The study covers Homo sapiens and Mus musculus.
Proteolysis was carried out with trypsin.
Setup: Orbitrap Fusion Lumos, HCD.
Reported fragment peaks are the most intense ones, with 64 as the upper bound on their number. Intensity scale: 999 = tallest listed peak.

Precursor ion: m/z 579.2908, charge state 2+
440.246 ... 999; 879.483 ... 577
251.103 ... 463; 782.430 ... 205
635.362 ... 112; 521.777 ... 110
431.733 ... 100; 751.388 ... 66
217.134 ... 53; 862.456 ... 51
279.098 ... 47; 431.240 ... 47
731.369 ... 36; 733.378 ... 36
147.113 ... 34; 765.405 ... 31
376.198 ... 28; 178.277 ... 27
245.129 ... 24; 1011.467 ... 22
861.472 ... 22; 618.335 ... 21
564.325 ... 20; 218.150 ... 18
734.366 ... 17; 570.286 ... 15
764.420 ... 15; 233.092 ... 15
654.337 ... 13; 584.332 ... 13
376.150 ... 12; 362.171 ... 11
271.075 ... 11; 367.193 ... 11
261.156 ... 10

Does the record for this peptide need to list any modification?
No modifications to list.

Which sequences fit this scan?
DYPFARFNK, probability 99%

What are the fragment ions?
y1 (147.113) | y2 (261.156) | y4 (564.325) | y5 (635.362) | y6 (782.430) | y7 (879.483) | y7(2+) (440.246) | y8(2+) (521.777) | b2 (279.098) | b3 (376.150) | b8 (1011.467) | y5-NH3 (618.335) | y6-NH3 (765.405) | y7-NH3 (862.456) | y7-NH3(2+) (431.733) | a2 (251.103) | p-H2O(2+) (570.286) | internal-PF-CO (217.134) | internal-PF (245.129) | internal-PFARFN (733.378)

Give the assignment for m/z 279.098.
m/z 279.098 is labelled b2, which refers to the first 2 residues (DY), charge 1+.

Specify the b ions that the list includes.
b2, b3 and b8.

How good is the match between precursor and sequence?
Theory gives m/z 579.2905; the error is then +0.4 ppm.

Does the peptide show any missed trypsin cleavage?
The missed-cleavage count is 1, with no cut after R6.